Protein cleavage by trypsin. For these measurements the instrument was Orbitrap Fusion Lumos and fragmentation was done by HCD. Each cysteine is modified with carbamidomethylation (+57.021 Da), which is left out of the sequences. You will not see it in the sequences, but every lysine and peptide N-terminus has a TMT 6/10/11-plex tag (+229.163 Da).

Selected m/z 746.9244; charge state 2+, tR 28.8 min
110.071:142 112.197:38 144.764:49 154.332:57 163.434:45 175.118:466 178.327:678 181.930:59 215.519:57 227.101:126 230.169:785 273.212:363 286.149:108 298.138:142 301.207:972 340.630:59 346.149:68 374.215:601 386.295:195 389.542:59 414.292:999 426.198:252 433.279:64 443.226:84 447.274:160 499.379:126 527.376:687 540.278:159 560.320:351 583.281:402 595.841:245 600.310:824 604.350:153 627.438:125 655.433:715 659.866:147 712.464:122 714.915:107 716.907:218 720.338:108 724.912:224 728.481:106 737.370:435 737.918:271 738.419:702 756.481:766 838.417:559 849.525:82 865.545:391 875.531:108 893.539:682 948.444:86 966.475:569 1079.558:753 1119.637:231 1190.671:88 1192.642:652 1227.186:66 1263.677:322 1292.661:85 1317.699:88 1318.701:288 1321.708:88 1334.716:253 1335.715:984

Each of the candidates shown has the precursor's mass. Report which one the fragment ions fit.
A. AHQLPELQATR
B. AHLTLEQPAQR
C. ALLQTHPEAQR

Choose C, ALLQTHPEAQR.

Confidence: almost certain, 99%
Peak identities:
| m/z | ion |
|---|---|
| 414.292 | b2 |
| 301.207 | b1 |
| 600.310 | y5 |
| 230.169 | tag ion |
| 756.481 | b5 |
| 1079.558 | y9 |
| 655.433 | b4 |
| 527.376 | b3 |
| 893.539 | b6 |
| 1192.642 | y10 |
| 374.215 | y3 |
| 966.475 | y8 |
| 838.417 | y7 |
| 175.118 | y1 |
| 737.370 | y6 |
| 583.281 | y5-NH3 |
| 865.545 | a6 |
| 273.212 | a1 |
| 560.320 | b8²⁺ |
| 737.918 | p-H2O²⁺ |
| 426.198 | internal-PEAQ |
| 595.841 | b9²⁺ |
| 1119.637 | b8 |
| 386.295 | a2 |
| 447.274 | b6²⁺ |
| 540.278 | y9²⁺ |
| 659.866 | b10²⁺ |
| 298.138 | internal-PEA |
| 110.071 | imm(H) |
| 227.101 | internal-PE |
| 499.379 | a3 |
| 627.438 | a4 |
| 286.149 | y2-NH3 |
| 875.531 | b6-H2O |
| 720.338 | y6-NH3 |
| 728.481 | a5 |
| 1190.671 | b9 |